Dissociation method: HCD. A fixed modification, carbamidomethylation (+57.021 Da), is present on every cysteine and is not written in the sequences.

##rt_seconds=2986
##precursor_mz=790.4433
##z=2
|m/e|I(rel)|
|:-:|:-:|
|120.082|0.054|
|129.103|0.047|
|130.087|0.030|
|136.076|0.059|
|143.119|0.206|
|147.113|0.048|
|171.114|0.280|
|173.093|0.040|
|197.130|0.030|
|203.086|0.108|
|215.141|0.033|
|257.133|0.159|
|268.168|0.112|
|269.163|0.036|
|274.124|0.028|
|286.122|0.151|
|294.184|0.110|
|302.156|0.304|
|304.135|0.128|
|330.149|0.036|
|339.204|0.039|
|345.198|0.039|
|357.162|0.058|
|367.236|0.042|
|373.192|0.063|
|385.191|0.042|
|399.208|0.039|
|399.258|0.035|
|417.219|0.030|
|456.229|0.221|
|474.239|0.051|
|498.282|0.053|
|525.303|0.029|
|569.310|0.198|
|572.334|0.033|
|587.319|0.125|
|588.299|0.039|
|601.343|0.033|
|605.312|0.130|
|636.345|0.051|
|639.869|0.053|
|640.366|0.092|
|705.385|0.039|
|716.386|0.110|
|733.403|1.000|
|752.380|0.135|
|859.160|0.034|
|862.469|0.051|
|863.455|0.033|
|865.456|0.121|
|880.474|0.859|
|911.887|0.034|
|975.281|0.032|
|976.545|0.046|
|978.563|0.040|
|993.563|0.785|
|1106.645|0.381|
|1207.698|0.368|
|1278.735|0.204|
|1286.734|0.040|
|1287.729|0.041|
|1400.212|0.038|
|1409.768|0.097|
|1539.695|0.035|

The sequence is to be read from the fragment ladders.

With a charge of 2+, the precursor at m/z 790.4433 amounts to 1578.872 Da as a neutral molecule.

y ladder, starting at 19.018 for water plus a proton, read from the C-terminus:
y1 147.113: +128.095 = K
y2 294.184: +147.071 = F
y 636.345: +342.161 = possibly R + W
y 733.403: +97.058 = P
y 880.474: +147.071 = F
y 993.563: +113.089 = L/I
y 1106.645: +113.082 = L/I
y 1207.698: +101.053 = T
y 1278.735: +71.037 = A
y 1409.768: +131.033 = M
From: last y ion; to: whole peptide (MH+); difference: 170.11 = possibly A + V, or G + L/I

b series from the N-terminal end, starting value H+ (1.007):
b2 171.114: +170.107 = possibly A + V, or G + L/I
b3 302.156: +131.042 = M
b4 373.192: +71.036 = A
b5 474.239: +101.047 = T
b6 587.319: +113.080 = L/I

From these steps alone: <gap 170.107>MATLLFP<gap 342.161>FK. Any L could be I.

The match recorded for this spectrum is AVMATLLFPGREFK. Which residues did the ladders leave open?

AV accounts for the 170.107 gap (calc. 170.106).
GRE accounts for the 342.161 gap (calc. 342.165).
Total: 1578.859 Da calculated, 1578.872 Da from the precursor.

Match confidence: confident
Annotated peaks: 733.403 y6, 880.474 y7, 993.563 y8, 1106.645 y9, 1207.698 y10, 302.156 b3, 171.114 b2, 456.229 b5-18, 143.119 a2, 1278.735 y11, 569.310 b6-18, 286.122 int(MAT-18), 304.135 int(MAT), 587.319 b6, 716.386 y6-17, 294.184 y2, 203.086 int(MA), 1409.768 y12, 373.192 b4, 120.082 Imm-F, 639.869 y11^2, 862.469 y7-18, 474.239 b5, 636.345 y5, 147.113 y1, 129.103 y1-18, 976.545 y8-17, 173.093 int(AT), 705.385 y12^2, 345.198 a4, 215.141 int(TL), 863.455 y7-17, 130.087 y1-17, 197.130 int(TL-18), 417.219 int(MATL)